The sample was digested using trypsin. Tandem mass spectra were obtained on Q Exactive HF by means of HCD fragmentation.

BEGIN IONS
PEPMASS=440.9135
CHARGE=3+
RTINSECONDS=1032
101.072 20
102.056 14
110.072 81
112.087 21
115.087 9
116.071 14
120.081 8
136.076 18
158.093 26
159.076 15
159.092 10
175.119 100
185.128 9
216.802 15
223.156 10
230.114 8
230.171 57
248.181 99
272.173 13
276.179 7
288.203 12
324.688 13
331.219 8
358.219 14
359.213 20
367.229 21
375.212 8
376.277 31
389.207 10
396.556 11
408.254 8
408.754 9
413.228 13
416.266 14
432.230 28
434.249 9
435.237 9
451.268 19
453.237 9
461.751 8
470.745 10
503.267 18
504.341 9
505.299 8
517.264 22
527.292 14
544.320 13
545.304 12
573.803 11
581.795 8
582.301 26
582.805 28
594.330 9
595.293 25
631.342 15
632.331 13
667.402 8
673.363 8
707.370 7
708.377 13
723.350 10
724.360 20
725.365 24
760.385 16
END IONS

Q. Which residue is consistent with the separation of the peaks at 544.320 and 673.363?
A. The residue mass of glutamate (E) is 129.043, which matches the gap of 129.043.

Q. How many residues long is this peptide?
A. Its length is 8 residues.

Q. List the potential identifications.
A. (tmt)-FRDEQQLR 99%

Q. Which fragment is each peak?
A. y1 at 175.119; whole tag at 230.171; y1-17 at 158.093; b6^2 at 517.264; immonium R-17 at 112.087; immonium Q at 101.072; b4-17 at 760.385; b3-17 at 631.342; y4-17 at 527.292; immonium E at 102.056; y3 at 416.266; b3^2 at 324.688; y4 at 544.320; y2 at 288.203; b7^2 at 573.803; b4^2 at 389.207; b5^2 at 453.237; prec-17^3 at 435.237; immonium F at 120.081; y5 at 673.363

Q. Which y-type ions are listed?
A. y1, y2, y3, y4 and y5.

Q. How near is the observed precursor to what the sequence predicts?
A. The deviation from the calculated m/z of 440.9122 is +2.9 ppm.

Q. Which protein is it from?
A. 2-oxoglutarate and iron-dependent oxygenase domain containing 2 (Ogfod2, A0ABK0LFE4), residues 31 to 38.